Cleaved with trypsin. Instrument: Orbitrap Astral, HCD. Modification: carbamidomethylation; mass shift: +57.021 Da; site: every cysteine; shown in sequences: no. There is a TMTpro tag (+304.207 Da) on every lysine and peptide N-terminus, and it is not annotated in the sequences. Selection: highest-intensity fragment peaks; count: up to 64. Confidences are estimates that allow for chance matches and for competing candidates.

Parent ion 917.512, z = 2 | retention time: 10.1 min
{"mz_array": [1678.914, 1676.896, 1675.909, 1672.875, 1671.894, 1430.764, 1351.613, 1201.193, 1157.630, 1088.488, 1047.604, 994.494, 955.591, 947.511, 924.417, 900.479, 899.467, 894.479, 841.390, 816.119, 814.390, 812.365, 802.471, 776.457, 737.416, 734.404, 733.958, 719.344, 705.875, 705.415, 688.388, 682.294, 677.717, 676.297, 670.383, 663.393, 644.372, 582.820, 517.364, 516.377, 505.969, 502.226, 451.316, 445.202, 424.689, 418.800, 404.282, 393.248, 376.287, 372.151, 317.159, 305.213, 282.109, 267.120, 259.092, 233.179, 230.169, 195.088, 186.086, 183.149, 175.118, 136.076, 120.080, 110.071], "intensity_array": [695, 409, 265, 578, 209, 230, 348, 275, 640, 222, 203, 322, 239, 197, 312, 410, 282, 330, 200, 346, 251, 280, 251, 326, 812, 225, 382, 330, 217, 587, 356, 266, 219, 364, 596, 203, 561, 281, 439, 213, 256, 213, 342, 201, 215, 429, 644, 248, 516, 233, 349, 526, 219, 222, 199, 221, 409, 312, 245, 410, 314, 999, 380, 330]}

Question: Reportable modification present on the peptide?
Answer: No, there is none to report.

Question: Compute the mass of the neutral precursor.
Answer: Applying (m/z − 1.00728) × 2 yields 1833.009 Da.

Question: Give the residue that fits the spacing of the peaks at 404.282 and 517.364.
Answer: The match is leucine or isoleucine (L/I): gap 113.082, residue mass 113.084.

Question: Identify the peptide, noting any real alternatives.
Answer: VLCPINYPLSPTR - very high

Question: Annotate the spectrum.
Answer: 136.08 -> Y immonium | 404.28 -> b1 | 1157.63 -> y10 | 670.38 -> y6 | 305.21 -> intact tag | 376.29 -> a1 | 517.36 -> b2 | 175.12 -> y1 | 1430.76 -> y12 | 947.51 -> y8

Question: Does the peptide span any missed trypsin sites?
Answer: No site was missed.

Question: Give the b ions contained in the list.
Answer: b1 and b2.

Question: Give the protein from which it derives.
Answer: E3 ubiquitin-protein ligase TRIM47 (TRIM47, Q96LD4), residues 452 to 464.

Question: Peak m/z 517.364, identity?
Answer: m/z 517.364 is labelled b2, which refers to the first 2 residues (VL), charge 1+.